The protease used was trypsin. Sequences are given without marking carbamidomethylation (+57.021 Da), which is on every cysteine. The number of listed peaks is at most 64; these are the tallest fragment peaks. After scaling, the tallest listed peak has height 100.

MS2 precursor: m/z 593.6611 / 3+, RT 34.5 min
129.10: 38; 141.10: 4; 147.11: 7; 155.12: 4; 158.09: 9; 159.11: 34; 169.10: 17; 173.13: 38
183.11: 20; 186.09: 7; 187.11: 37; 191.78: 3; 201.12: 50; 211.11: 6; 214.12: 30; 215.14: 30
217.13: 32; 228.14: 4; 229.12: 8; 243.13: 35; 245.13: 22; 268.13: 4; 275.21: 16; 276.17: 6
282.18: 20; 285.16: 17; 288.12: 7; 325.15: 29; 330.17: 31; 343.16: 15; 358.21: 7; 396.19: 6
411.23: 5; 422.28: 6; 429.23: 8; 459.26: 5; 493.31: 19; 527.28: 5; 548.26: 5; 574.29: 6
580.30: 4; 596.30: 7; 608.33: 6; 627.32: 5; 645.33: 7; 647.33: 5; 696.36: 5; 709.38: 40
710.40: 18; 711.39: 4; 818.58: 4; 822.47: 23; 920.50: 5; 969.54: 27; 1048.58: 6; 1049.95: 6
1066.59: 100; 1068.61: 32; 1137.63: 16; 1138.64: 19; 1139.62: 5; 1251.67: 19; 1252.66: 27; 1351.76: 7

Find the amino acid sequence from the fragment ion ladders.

Precursor (3+) at m/z 593.6611: neutral mass 1777.961 Da.

Stepping through the y ions from the C-terminus, beginning from water plus a proton (19.018):
y1 147.11: +128.09 = K
y2 275.21: +128.10 = K
y3 422.28: +147.07 = F
y4 493.31: +71.03 = A
y5 608.33: +115.02 = D
y6 709.38: +101.05 = T
y7 822.47: +113.09 = L/I
y8 969.54: +147.07 = F
y9 1066.59: +97.05 = P
y10 1137.63: +71.04 = A
y11 1251.67: +114.04 = N
From the last y ion up to MH+: 527.30 = unidentified residues

The b series is read from the N-terminus and starts from a proton (1.007):
b2 187.11: +186.10 = a gap (could be S + V, in either order)
b4 429.23: +242.12 = a gap (could be E + L/I, or K + N, or N + Q, in either order)

Given the precursor mass, the b ion at 429.23 and the y ion at 1251.67 break bonds that are 99.08 apart: V

Combined: (186.10 Da)(242.12 Da)VNAPFLTDAFKK. These steps give only the mass of each gap. L is written for L/I.

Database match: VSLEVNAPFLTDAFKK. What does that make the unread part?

186.10 Da is VS, whose residues add up to 186.100.
242.12 Da is LE, whose residues add up to 242.127.
Total: 1777.961 Da calculated, 1777.961 Da from the precursor.

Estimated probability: 0.99
Annotated peaks: y(1)-H2O (129.10), y(1) (147.11), a(2) (159.11), b(2)-H2O (169.10), b(2) (187.11), y(2) (275.21), b(3)-H2O (282.18), int(VNA) (285.16), int(TDA) (288.12), int(EVN-H2O) (325.15), int(SLE) (330.17), int(EVN) (343.16), int(PFL) (358.21), y(3) (422.28), b(4) (429.23), int(PFLT) (459.26), y(4) (493.31), int(PFLTD) (574.29), y(5) (608.33), y(6) (709.38), y(7) (822.47), y(8) (969.54), y(9)-H2O (1048.58), y(9) (1066.59), y(10) (1137.63), y(10) isotope (1138.64), y(11) (1251.67)